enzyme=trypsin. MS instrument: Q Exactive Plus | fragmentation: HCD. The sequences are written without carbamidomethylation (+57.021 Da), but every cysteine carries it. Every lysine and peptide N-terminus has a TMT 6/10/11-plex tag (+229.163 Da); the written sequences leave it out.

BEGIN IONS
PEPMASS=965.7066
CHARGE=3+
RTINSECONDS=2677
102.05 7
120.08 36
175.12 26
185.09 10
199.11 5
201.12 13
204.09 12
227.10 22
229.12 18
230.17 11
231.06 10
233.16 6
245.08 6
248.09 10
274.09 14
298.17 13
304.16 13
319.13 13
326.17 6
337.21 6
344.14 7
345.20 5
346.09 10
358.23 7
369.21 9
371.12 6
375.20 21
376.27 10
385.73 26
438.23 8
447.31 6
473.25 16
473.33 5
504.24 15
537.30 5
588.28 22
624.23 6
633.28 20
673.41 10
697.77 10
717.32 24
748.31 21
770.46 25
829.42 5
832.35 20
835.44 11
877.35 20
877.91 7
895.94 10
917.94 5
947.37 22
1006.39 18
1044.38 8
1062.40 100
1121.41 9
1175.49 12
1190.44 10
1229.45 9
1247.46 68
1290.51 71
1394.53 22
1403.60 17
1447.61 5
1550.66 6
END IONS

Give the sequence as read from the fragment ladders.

The precursor ion at m/z 965.7066 carries charge 3+, so its neutral mass is 2894.098 Da.

From the C-terminus, the y series, with water plus one proton (19.018) as its origin:
y1 175.12: +156.10 = R
y2 304.16: +129.04 = E
y3 375.20: +71.04 = A
y4 504.24: +129.04 = E
y5 633.28: +129.04 = E
y6 748.31: +115.03 = D
y7 877.35: +129.04 = E
y8 1006.39: +129.04 = E
y9 1121.41: +115.02 = D
From the end of the y ladder to the whole peptide (MH+): 1773.70 = residues not identified by this step

b ladder (N-terminus first), start = proton (1.007):
b ion 358.23: +357.22 = a gap that may be Q, or A + G, after taking off the terminal +229.16 (this step gives no order)
b ion 473.25: +115.02 = D
b ion 588.28: +115.03 = D
b ion 717.32: +129.04 = E
b ion 832.35: +115.03 = D
b ion 947.37: +115.02 = D
b ion 1062.40: +115.03 = D
b ion 1175.49: +113.09 = L/I
b ion 1290.51: +115.02 = D
b ion 1403.60: +113.09 = L/I
b ion 1550.66: +147.06 = F

Joining the ladders at b 1550.66 and y 1121.41: 224.04 = residues not identified by this step

The steps fix {357.22}DDEDDDLDLF{224.04}DEEDEEAER, where a mass stands for residues that they leave open. Read L as L or I.

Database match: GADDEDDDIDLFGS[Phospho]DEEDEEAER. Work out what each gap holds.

357.22: [TMT6plex]-GA, 357.222 by calculation
224.04: GS[Phospho], 224.020 by calculation
Its calculated mass is 2894.098 Da, and the precursor gives 2894.098.

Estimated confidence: 0.99
Interpreted peaks: y1 175.12; y2 304.16; y3 375.20; y4 504.24; y5 633.28; y6 748.31; y7 877.35; y8 1006.39; y9 1121.41; b2 358.23; b3 473.25; b4 588.28; b5 717.32; b6 832.35; b7 947.37; b8 1062.40; b9 1175.49; b10 1290.51; b11 1403.60; b12 1550.66; y10-H3PO4 1190.44; y11-H3PO4 1247.46; y11-H3PO4++ 624.23; y12-H3PO4 1394.53; y12-H3PO4++ 697.77; b8-H2O 1044.38; int(DI-CO) 201.12; int(DI) 229.12; int(DD) 231.06; int(DE) 245.08; int(DDI) 344.14; int(DDD) 346.09; immonium E 102.05; immonium F 120.08; whole tag 230.17